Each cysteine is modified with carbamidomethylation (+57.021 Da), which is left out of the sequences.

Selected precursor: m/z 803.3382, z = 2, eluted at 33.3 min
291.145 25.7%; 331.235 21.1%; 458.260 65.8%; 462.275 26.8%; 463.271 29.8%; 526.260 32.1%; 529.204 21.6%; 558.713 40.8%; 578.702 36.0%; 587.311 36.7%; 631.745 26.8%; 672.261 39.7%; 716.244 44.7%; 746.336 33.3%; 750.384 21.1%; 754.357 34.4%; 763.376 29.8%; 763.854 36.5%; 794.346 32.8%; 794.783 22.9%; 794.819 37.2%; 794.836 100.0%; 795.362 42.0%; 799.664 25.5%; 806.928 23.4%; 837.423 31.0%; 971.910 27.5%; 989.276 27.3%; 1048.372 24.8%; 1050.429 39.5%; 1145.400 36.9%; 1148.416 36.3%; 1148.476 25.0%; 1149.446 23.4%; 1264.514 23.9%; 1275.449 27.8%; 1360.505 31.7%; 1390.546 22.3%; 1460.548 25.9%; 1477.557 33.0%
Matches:
1. KSEIEY[Phospho]Y[Phospho]AMLAK, probability 99%
Precursor mass error: +1.2 ppm; Intensity explained: 30%; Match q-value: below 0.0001; Residues whose order the peaks leave open: E3-I4, Y6-A8, L10-K12
Marked peaks:
331.235  y3
458.260  b4
462.275  y4
587.311  b5
754.357  precursor-H3PO4++
794.346  precursor-H2O++
794.819  precursor-NH3++
1148.416  y8
1275.449  b9
1390.546  y10
1460.548  y11-NH3
1477.557  y11

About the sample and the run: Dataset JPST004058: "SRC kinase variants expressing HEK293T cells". Sampled organism(s): Homo sapiens. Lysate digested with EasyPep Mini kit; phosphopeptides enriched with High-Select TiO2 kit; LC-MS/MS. Experimental condition: strain: HEK293T; material: cell lysate; extract: TiO2 phosphopeptide enrichment. The digest was prepared with trypsin.